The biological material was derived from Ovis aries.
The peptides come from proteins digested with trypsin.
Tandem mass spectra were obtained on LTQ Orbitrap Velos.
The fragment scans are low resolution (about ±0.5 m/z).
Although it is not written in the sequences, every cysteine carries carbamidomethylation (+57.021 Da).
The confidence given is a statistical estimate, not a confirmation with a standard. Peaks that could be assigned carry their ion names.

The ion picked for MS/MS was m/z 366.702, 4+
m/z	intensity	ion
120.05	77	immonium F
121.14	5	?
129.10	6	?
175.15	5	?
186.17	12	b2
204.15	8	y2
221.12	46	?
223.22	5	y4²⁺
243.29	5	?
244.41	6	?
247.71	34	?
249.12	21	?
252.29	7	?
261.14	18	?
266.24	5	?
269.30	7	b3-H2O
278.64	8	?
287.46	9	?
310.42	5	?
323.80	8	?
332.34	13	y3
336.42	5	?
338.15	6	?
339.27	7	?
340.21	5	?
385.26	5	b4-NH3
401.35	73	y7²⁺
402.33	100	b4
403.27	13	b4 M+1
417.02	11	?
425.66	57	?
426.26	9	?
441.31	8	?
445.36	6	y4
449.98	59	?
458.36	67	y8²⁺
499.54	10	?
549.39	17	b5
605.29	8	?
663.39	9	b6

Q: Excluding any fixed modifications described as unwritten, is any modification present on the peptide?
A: No, there is none to report.

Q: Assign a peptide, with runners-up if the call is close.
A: KGTDFNLNELKGK (prob. 99%)

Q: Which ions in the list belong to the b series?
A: b2, b4, b5 and b6.

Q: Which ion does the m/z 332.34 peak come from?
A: Ion y3 is the peak at m/z 332.34: the last 3 residues (KGK), charge 1+.

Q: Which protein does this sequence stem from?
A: Signal recognition particle receptor subunit beta (JEQ12_001804, A0A836AQP3), residues 799 to 811 (not unique: other genes encoding it, 1).

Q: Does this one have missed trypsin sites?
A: 2 skipped, after K1 and K11.